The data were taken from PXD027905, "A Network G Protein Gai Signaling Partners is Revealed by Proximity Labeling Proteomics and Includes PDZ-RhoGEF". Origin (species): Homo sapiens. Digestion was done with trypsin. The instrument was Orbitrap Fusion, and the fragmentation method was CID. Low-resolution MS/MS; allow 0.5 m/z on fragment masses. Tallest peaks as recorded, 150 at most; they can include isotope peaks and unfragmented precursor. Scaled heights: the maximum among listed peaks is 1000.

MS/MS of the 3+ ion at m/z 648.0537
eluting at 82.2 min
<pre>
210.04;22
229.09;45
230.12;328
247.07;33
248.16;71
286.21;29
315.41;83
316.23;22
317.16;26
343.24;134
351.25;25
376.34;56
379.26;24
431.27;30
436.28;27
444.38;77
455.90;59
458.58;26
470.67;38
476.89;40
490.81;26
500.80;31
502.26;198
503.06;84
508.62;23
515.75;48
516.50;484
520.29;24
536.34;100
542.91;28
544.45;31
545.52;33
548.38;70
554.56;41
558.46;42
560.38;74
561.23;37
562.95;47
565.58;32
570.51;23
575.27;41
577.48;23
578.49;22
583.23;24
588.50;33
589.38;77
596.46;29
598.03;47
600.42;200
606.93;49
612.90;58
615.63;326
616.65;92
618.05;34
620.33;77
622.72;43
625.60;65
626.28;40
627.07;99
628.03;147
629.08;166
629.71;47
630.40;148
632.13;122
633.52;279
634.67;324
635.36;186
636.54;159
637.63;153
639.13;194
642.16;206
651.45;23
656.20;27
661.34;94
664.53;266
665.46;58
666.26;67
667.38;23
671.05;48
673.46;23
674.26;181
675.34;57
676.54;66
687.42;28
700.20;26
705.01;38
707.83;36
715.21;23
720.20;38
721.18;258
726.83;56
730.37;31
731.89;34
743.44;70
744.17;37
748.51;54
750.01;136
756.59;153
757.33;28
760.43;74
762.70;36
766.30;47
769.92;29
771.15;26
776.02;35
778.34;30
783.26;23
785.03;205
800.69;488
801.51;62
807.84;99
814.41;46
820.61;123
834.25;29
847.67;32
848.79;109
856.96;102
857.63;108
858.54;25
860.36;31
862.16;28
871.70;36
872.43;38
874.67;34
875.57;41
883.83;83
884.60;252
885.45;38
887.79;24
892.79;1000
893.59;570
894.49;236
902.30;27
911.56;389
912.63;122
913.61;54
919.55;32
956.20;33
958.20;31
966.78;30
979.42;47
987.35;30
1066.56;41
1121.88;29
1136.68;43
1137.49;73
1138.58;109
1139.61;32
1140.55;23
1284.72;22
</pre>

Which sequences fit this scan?
#1 (+229.16)-ITTEK(+229.16)PAGAIAGAQR | confident

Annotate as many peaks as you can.
315.41	a1
343.24	b1
431.27	y4
444.38	b2
502.26	y5
516.50	b5²⁺
600.42	b7²⁺
615.63	y6
616.65	y6+i
629.08	b8²⁺
634.67	y11²⁺
642.16	parent-H2O³⁺
664.53	b9²⁺
674.26	b4
675.34	b4+i
721.18	b10²⁺
743.44	y8
750.01	y13²⁺
756.59	b11²⁺
785.03	b12²⁺
800.69	y14²⁺
814.41	y9
820.61	b13²⁺
884.60	b14²⁺
911.56	y10
912.63	y10+i